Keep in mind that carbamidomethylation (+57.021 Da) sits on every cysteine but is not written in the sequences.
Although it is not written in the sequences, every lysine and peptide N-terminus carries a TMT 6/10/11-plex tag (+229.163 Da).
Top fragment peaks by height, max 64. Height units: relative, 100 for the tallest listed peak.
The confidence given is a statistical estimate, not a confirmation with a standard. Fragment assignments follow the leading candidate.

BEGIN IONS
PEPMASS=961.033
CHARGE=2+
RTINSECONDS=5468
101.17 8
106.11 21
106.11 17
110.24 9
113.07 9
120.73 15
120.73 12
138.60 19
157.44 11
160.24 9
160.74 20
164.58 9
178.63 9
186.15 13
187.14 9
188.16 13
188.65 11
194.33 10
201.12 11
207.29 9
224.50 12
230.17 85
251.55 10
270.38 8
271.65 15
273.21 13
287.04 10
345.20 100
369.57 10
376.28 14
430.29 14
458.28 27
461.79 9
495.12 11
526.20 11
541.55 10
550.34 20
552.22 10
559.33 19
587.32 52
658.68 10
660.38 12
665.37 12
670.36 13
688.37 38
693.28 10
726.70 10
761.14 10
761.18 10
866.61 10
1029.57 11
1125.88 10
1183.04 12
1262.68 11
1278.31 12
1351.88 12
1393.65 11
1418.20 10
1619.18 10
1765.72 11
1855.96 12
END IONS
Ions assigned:
376.28 → y1 +K
550.34 → y3 +SS
665.37 → y4 +D
345.20 → b1 +D
458.28 → b2 +I
587.32 → b3 +E
688.37 → b4 +T
1029.57 → b7 +ILD
670.36 → b4-H2O
430.29 → a2
559.33 → a3
660.38 → a4
230.17 → intact tag
First choice: DIETILDNLDSSK
Probability: 99%
Next best: none
Calculated monoisotopic mass: 1920.0457 Da | Share of listed intensity explained: 43% | From protein: Flap endonuclease 1 (Fen1, Q7K7A9) | Protein positions: 255-267 | Residues the ladder does not order: I5-D7, N8-L9

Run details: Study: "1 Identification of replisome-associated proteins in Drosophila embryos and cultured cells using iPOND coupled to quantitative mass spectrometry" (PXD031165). The sample originates from Drosophila melanogaster. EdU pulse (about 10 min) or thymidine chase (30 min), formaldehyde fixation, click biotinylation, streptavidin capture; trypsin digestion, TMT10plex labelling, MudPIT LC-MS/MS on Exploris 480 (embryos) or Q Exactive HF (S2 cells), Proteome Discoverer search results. Recorded for this sample: material: whole embryos; time: 3-5 h after egg laying (post-MZT); extract: iPOND streptavidin pull-down of EdU-labelled nascent chromatin; multiplexed conditions: EdU pulse and thymidine chase replicates. Digestion enzyme: trypsin. Fragmented using HCD.